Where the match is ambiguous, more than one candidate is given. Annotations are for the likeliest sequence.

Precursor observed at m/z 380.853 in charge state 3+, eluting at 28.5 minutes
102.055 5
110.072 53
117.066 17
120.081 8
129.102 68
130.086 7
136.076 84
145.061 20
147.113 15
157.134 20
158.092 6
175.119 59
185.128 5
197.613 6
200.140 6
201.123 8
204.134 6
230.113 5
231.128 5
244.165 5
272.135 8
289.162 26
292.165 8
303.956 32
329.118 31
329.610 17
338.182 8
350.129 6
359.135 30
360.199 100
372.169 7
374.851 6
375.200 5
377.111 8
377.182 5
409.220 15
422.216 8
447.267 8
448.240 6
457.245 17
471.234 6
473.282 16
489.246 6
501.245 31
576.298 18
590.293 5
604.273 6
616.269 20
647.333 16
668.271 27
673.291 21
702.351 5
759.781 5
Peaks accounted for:
mz,ion
175.12,y1 +R
289.16,y2 +N
360.20,y3 +A
473.28,y4 +I
702.35,y7 +GGD
489.25,y9²⁺ +KM[Oxidation]
292.17,b2 +YK
668.27,b6
158.09,y1-NH3
272.14,y2-NH3
457.25,y9-CH4SO²⁺
375.20,b3-CH4SO
604.27,b6-CH4SO
374.85,p-H2O³⁺
377.11,internal M[Oxidation]GGD
136.08,immonium Y
Best hit: YKM[Oxidation]GGDIANR, probability 99%
Modifications: oxidation on M3
Chemical formula: C47H77N15O16S
Monoisotopic mass: 1139.5393 Da
Matched intensity: 41%
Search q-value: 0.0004
Protein: Proliferation-associated protein 2G4 (Pa2g4, P50580)
Location: 21-30
Protein's organism: Mus musculus
Measured neutral mass: 1139.537 Da
Stretches of unproven order: G4-D6

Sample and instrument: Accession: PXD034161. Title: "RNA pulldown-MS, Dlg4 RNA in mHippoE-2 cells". Source organism: Mus musculus. Recorded for this sample: strain: mHippoE-2; material: hippocampal cell line lysate; extract: RNA pulldown, streptavidin-agarose, biotin elution. Proteins were subjected to digestion with trypsin. Source instrument: Q Exactive HF.